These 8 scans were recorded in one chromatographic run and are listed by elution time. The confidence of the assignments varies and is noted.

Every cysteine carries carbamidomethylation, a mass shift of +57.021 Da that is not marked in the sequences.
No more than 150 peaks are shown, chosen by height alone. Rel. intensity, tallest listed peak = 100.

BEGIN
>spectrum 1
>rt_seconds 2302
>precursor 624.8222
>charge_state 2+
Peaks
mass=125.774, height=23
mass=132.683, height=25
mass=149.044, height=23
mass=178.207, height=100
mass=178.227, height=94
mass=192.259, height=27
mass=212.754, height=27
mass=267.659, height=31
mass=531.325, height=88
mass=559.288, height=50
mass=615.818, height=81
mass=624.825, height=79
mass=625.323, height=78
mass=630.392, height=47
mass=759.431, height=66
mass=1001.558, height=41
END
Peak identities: y5 (531.325) | y6 (630.392) | y7 (759.431) | y8 (1001.558) | parent-H2O++ (615.818) | parent++ (624.825) | parent++ iso1 (625.323)
Rank 1: CSK(+114.04)EVATAIR (0.90)
Modifications: a diglycine remnant of ubiquitin on K3

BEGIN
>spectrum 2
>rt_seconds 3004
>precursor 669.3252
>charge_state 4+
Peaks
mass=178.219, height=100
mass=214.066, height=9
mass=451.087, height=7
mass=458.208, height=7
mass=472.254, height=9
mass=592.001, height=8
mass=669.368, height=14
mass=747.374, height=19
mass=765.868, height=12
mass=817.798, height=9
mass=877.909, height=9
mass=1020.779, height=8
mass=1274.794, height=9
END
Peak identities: y5 (747.374) | y7++ (472.254) | b14++ (765.868)
Rank 1: SSHAVCNAQHDLPLSNPVQK(+114.04)DSR (0.60)

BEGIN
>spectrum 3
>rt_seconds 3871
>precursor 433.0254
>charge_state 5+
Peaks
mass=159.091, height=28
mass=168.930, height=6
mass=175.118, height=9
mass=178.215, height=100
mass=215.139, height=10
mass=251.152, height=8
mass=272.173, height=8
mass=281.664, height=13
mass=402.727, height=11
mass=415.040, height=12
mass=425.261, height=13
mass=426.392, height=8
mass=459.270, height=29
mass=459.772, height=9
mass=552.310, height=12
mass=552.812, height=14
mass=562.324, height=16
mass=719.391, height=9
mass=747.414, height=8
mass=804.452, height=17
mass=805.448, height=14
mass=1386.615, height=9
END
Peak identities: y1 (175.118) | y3 (425.261) | y4 (562.324) | y4++ (281.664) | y6 (804.452) | y6++ (402.727) | y7++ (459.270) | y8++ (552.310) | IH internal (251.152) | immonium W (159.091) | y7++ iso1 (459.772) | y8++ iso1 (552.812) | y6 iso1 (805.448)
Rank 1: QSIK(+114.04)ETPCWIEIHLHR (0.90)
Modifications: a diglycine remnant of ubiquitin on K4

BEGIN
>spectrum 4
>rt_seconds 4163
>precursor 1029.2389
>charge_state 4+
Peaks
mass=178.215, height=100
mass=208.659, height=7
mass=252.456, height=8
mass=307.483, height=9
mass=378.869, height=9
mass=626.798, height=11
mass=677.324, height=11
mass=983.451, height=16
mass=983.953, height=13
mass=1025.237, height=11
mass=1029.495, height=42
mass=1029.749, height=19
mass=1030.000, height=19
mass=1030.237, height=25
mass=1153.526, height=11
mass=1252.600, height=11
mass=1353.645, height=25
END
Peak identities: y10 (1252.600) | y10++ (626.798) | y11 (1353.645) | y11++ (677.324) | b17++ (983.451) | b20++ (1153.526) | b17++ iso1 (983.953)
Rank 1: LEHDVNIQFPDKDDGNQPQDQITITGYEK(+114.04)NTEAAR (0.60)

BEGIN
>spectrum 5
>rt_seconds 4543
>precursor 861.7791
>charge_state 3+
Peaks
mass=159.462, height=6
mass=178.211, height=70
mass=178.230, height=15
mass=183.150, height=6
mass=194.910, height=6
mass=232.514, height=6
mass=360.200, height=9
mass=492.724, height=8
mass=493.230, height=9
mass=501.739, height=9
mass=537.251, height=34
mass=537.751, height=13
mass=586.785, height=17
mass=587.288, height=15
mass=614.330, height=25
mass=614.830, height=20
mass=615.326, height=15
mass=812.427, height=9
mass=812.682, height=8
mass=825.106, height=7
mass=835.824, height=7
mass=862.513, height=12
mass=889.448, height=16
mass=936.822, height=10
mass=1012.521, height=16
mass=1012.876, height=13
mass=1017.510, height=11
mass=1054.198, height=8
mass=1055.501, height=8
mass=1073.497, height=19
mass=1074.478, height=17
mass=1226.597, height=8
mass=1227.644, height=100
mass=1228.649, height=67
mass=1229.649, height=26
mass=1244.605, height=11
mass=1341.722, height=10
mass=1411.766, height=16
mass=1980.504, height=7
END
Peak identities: y3 (360.200) | y7 (889.448) | y8 (1017.510) | y10 (1227.644) | y10++ (614.330) | y12 (1411.766) | b11 (1073.497) | b11-H2O (1055.501) | y10++ iso1 (614.830) | y10++ iso2 (615.326) | y10 iso1 (1228.649) | y10 iso2 (1229.649)
Rank 1: MPSESAAQSLAVALPLQTK(+114.04)ADANR (0.90)
Modifications: a diglycine remnant of ubiquitin on K19

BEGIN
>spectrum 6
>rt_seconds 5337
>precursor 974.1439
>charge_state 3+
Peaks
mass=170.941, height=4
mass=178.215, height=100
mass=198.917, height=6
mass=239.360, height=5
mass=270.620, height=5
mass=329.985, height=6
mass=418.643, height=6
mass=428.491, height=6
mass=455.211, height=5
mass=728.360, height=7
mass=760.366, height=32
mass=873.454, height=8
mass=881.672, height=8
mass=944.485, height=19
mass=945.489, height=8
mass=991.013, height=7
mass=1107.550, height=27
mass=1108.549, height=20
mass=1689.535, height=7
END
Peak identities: y6 (760.366) | y7 (873.454) | y8 (944.485) | y9 (1107.550) | b7 (728.360) | IPED internal (455.211) | y8 iso1 (945.489) | y9 iso1 (1108.549)
Rank 1: VTDNGLQK(+114.04)VEMENQIYAIPEDIMR (0.60)

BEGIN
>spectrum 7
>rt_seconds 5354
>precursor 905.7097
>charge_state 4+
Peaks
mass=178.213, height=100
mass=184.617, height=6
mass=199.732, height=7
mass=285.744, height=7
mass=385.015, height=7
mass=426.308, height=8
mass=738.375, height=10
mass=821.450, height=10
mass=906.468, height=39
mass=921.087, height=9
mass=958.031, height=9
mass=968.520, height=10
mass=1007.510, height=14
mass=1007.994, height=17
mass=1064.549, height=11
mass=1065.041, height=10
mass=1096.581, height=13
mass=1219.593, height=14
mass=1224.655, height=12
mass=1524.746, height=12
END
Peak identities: y5 (821.450) | y6 (968.520) | y7 (1096.581) | y8 (1224.655) | y11 (1524.746) | y15++ (1007.510) | b4 (426.308) | b14-H2O++ (738.375)
Rank 1: ALKLPSTGEGTQFYLFENVDNAQQFK(+114.04)QLYR (0.60)

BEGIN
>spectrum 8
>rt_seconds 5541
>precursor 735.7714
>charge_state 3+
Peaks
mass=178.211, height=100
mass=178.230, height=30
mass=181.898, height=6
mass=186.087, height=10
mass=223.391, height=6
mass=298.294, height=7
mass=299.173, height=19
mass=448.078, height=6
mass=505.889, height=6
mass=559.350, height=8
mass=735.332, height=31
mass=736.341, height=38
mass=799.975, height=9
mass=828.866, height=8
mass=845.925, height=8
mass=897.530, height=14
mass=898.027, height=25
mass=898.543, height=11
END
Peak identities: y5 (559.350) | y16++ (897.530) | b2 (186.087) | b3 (299.173) | y16++ iso1 (898.027)
Rank 1: GQLLPVSK(+114.04)ALQQGLVGLELK (0.55); else GQLLPVSKALQQGLVGLELK(+114.04) (0.05)

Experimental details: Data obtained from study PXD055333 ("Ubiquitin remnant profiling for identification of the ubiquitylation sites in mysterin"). The sample was prepared from Homo sapiens. For digestion, trypsin was used. Precursors were fragmented using HCD; instrument: Orbitrap Fusion Lumos.